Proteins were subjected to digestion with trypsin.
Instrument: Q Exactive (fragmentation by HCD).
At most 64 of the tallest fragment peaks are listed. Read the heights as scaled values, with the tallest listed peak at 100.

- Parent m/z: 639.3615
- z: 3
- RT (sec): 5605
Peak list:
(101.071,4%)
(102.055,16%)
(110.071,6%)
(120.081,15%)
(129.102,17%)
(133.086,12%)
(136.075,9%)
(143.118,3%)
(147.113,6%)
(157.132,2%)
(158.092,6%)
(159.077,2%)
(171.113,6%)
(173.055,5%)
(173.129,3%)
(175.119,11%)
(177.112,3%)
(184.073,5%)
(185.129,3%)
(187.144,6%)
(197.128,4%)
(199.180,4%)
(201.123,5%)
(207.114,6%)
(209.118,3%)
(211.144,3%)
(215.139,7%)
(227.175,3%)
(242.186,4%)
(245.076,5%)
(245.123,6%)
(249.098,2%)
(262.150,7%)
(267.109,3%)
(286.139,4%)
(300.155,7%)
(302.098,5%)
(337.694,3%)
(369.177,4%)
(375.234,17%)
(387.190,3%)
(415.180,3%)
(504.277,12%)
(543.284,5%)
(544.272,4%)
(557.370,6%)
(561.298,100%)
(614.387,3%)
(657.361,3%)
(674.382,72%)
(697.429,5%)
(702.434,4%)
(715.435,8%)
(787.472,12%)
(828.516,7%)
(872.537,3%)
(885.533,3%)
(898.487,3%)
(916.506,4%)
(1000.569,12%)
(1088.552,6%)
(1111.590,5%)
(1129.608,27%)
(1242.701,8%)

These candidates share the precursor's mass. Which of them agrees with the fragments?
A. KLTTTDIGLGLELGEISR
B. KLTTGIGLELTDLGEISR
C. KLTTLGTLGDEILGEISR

Best fit: C
Matched fragment ions of the b and y series: 11 for A, 10 for B and 19 for C.

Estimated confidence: firm, 99%
Peak identities:
175.12  y1
262.15  y2
375.23  y3
504.28  y4
561.30  y5
674.38  y6
337.69  y6(2+)
787.47  y7
916.51  y8
1088.55  y10
242.19  b2
557.37  b5
614.39  b6
715.44  b7
828.52  b8
885.53  b9
1000.57  b10
1129.61  b11
1242.70  b12
158.09  y1-17
245.12  y2-17
543.28  y5-18
544.27  y5-17
657.36  y6-17
898.49  y8-18
697.43  b7-18
1111.59  b11-18
143.12  int(LG-28)
159.08  int(GT)
171.11  int(LG)
173.06  int(GD)
173.13  int(IS-28)
187.14  int(LT-28)
197.13  int(LT-18)
199.18  int(IL-28)
201.12  int(IS)
215.14  int(LT)
227.18  int(IL)
245.08  int(DE)
286.14  int(LGD)
300.16  int(LGE)
302.10  int(GDE)
387.19  int(TLGD)
415.18  int(LGDE)
102.06  imm. E